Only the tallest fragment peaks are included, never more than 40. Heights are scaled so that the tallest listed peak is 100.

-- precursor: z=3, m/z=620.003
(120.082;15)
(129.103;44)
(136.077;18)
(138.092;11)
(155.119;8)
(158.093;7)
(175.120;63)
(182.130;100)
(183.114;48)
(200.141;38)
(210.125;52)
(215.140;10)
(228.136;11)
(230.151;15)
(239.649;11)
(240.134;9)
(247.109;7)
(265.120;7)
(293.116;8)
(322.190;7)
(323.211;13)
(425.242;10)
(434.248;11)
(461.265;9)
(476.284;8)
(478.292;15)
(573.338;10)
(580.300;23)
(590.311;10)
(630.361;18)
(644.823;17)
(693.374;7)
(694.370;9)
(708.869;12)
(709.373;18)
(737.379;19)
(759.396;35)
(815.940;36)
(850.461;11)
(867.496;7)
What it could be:
1. QVITKEYELFEFRR [secure, 99%]
Modifications: none; Molecular formula: C86H132N22O24; Calculated monoisotopic mass: 1856.9785 Da; Bond coverage: 8 of 13; Protein match: Vacuolar protein sorting-associated protein 45 (VPS45, Q9NRW7); Residues: 193-206; Organism: Homo sapiens; Order taken from the database: Q1-V2, Y7-E8, L9-E11, F12-R13
Fragment assignments:
- y1, 175.12
- y3, 478.29
- y3^2+, 239.65
- y6, 867.50
- y6^2+, 434.25
- y8^2+, 580.30
- y9^2+, 644.82
- y10^2+, 708.87
- y11^2+, 759.40
- y12^2+, 815.94
- b2, 228.14
- y1-17, 158.09
- y3-17, 461.27
- y4-17, 590.31
- y5-17, 737.38
- y6-17, 850.46
- b2-18, 210.13
- b3-18, 323.21
- b4-17, 425.24
- a2, 200.14
- IT internal, 215.14
- TK internal, 230.15
- EY-28 internal, 265.12
- EY internal, 293.12
- immonium F, 120.08
- immonium Y, 136.08
- y10^2+ M+1, 709.37

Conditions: Taxon: Homo sapiens. Digestion: trypsin. Fragmentation was carried out by HCD.